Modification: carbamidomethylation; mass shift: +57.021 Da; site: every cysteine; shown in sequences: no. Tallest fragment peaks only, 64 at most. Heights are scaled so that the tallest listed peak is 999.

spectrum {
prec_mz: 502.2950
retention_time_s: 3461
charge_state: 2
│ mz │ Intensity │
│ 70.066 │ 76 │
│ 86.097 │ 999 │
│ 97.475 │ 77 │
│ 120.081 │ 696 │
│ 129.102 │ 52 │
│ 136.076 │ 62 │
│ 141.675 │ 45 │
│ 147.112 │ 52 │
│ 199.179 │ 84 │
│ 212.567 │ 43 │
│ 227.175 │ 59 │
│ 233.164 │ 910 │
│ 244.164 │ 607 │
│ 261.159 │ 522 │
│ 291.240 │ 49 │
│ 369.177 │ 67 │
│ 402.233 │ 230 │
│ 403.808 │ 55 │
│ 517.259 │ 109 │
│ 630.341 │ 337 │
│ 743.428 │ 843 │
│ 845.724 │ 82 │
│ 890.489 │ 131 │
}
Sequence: LFLIDSAPK
P(correct): 99%
Other contenders: none found
Modifications: none
Calculated mass: 1002.5750 Da
Precursor mass error: +0.5 ppm
Backbone bonds with an ion: 7 of 8
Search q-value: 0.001
Stretches of unproven order: S6-A7
Fragment annotation:
ion	m/z
imm(P)	70.066
imm(L/I)	86.097
imm(F)	120.081
y1-H2O	129.102
y1	147.112
internal-LI-CO	199.179
internal-LI	227.175
a2	233.164
y2	244.164
b2	261.159
y4	402.233
y5	517.259
y6	630.341
y7	743.428
y8	890.489

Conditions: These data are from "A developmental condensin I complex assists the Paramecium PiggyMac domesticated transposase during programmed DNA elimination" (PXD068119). The sample comes from Paramecium tetraurelia. The proteins underwent trypsin digestion. Acquisition was done on timsTOF Pro 2.